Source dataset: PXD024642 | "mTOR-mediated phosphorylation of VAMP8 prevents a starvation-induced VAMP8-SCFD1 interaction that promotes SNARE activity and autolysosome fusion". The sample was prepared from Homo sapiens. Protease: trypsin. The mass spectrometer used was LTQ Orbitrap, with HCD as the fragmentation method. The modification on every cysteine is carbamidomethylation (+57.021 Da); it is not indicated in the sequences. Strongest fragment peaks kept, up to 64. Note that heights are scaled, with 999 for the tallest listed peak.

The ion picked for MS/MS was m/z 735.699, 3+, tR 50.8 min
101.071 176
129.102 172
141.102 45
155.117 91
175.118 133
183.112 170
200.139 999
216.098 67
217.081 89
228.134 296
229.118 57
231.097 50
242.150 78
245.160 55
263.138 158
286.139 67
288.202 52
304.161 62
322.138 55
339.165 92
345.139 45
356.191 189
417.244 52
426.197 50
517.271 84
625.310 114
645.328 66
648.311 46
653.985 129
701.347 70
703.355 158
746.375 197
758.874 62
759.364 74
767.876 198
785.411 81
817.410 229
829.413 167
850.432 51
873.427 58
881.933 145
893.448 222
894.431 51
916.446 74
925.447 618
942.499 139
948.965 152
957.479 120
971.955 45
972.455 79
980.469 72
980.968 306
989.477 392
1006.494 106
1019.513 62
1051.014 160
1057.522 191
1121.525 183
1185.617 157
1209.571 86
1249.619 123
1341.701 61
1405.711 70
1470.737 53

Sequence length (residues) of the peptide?
19 amino acid residues.

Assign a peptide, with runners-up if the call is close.
NLQSEVEGVKN(+0.98)IM(+15.99)TQNVER
Confidence: 0.99

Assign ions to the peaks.
175.118 y1+
304.161 y2+
517.271 y4+
645.328 y5+
746.375 y6+
1006.494 y8+
1121.525 y9+
1249.619 y10+
625.310 y10++
1405.711 y12+
703.355 y12++
767.876 y13++
817.410 y14++
881.933 y15++
925.447 y16++
989.477 y17++
228.134 b2+
356.191 b3+
829.413 y7-CH4SO+
942.499 y8-CH4SO+
1057.522 y9-CH4SO+
1185.617 y10-CH4SO+
1341.701 y12-CH4SO+
758.874 y13-H2O++
759.364 y13-NH3++
785.411 y14-CH4SO++
873.427 y15-NH3++
893.448 y16-CH4SO++
916.446 y16-H2O++
957.479 y17-CH4SO++
980.469 y17-H2O++
980.968 y17-NH3++
339.165 b3-NH3+
426.197 b4-NH3+
200.139 a2+
216.098 int QS
217.081 int SE
229.118 int EV
242.150 int LQ
286.139 int VEG
345.139 int QSE
101.071 imm Q

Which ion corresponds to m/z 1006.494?
The ion y8+ gives the peak at m/z 1006.494; it corresponds to the last 8 residues (IMTQNVER), charge 1+.